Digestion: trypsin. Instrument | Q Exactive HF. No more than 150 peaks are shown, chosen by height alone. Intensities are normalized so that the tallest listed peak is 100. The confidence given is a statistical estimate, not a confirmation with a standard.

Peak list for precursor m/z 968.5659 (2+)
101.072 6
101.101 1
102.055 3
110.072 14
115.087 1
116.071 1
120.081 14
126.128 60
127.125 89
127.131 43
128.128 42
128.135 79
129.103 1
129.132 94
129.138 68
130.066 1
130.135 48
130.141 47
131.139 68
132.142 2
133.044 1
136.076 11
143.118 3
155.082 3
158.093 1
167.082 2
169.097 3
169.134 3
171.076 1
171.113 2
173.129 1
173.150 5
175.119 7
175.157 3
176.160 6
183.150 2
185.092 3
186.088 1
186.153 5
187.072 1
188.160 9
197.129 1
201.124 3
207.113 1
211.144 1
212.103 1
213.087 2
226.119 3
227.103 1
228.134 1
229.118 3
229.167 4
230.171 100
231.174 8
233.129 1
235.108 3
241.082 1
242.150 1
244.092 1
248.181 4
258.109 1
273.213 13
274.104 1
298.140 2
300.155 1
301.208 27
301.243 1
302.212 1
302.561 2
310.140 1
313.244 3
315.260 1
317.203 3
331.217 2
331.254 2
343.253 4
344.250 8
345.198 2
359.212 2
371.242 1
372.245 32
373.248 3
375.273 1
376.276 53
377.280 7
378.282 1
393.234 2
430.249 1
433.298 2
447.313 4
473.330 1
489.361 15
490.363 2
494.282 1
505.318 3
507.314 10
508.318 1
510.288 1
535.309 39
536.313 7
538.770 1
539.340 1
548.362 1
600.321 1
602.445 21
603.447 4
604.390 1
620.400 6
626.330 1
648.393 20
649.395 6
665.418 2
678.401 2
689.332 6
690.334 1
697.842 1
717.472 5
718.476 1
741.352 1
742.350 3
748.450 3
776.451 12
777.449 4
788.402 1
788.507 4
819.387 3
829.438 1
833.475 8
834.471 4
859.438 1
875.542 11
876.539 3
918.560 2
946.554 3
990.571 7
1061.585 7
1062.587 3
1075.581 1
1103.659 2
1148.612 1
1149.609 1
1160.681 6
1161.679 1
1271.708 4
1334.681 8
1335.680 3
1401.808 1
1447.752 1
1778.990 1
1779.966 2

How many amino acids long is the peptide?
14 residues in total.

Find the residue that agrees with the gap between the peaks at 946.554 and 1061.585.
The residue matching the gap of 115.031 is asparagine (N) with deamidation, residue mass 115.027.

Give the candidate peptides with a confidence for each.
  [+229.1629]-AAYLQGLN[+0.9840]SADLLK[+229.1629], 99%

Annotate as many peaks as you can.
101.072 → immonium Q
126.128 → reporter ion
127.125 → reporter ion
127.131 → reporter ion
128.128 → reporter ion
128.135 → reporter ion
129.132 → reporter ion
129.138 → reporter ion
130.135 → reporter ion
130.141 → reporter ion
131.139 → reporter ion
132.142 → reporter ion M+1
136.076 → immonium Y
143.118 → int. GL-28
158.093 → int. QG-28
171.113 → int. GL
186.088 → int. QG
187.072 → int. AD
201.124 → int. LN[+0.9840]-28
207.113 → int. AY-28
229.118 → int. LN[+0.9840]
230.171 → whole tag
231.174 → whole tag M+1
235.108 → int. AY
242.150 → int. LQ
273.213 → a1
274.104 → int. N[+0.9840]SA
300.155 → int. ADL
301.208 → b1
302.212 → b1 M+1
344.250 → a2
372.245 → b2
373.248 → b2 M+1
376.276 → y1
377.280 → y1 M+1
378.282 → y1 M+2
489.361 → y2
490.363 → y2 M+1
507.314 → a3
508.318 → a3 M+1
535.309 → b3
536.313 → b3 M+1
602.445 → y3
603.447 → y3 M+1
620.400 → a4
648.393 → b4
649.395 → b4 M+1
717.472 → y4
718.476 → y4 M+1
776.451 → b5
777.449 → b5 M+1
788.507 → y5
833.475 → b6
834.471 → b6 M+1
875.542 → y6
876.539 → y6 M+1
918.560 → a7
946.554 → b7
990.571 → y7
1061.585 → b8
1062.587 → b8 M+1
1103.659 → y8
1148.612 → b9
1149.609 → b9 M+1
1160.681 → y9
1161.679 → y9 M+1
1271.708 → y10-17
1334.681 → b11
1335.680 → b11 M+1
1401.808 → y11
1447.752 → b12